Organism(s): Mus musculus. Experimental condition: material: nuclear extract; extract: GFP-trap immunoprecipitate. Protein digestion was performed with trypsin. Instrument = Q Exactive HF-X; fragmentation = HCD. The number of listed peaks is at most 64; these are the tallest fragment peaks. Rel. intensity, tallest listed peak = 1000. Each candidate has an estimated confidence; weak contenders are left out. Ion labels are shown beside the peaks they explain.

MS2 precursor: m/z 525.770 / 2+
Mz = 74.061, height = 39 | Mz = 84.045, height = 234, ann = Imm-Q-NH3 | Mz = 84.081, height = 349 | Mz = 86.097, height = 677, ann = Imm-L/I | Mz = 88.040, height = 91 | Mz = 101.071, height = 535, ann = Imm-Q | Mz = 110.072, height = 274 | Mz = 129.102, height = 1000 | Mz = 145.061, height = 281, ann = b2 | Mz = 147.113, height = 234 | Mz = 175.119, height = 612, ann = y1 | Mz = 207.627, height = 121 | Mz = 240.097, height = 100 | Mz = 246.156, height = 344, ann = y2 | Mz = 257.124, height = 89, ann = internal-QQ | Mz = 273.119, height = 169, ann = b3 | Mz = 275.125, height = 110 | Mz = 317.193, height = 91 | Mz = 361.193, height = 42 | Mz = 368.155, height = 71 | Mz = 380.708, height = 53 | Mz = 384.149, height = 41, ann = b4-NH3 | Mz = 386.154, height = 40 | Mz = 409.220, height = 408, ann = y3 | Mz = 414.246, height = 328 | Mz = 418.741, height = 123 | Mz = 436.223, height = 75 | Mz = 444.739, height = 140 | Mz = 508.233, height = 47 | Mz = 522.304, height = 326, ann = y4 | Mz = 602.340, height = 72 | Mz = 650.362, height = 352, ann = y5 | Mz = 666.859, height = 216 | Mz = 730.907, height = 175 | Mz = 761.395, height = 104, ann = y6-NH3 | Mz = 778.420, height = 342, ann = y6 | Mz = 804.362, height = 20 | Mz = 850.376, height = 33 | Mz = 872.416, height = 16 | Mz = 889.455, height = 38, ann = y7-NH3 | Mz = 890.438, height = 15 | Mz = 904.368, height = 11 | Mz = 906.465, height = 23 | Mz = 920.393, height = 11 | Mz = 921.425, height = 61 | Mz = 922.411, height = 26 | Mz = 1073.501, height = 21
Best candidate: SGQQQLYAR (0.99)
Molecular formula: C44H71N15O15
Monoisotopic mass: 1049.5254 Da
Matched intensity: 53%
Backbone bonds with an ion: 7 of 8
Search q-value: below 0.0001
From protein: Zinc finger protein GLI2 (Gli2, Q0VGT2)
Residues: 1355-1363
Measured neutral mass: 1049.525 Da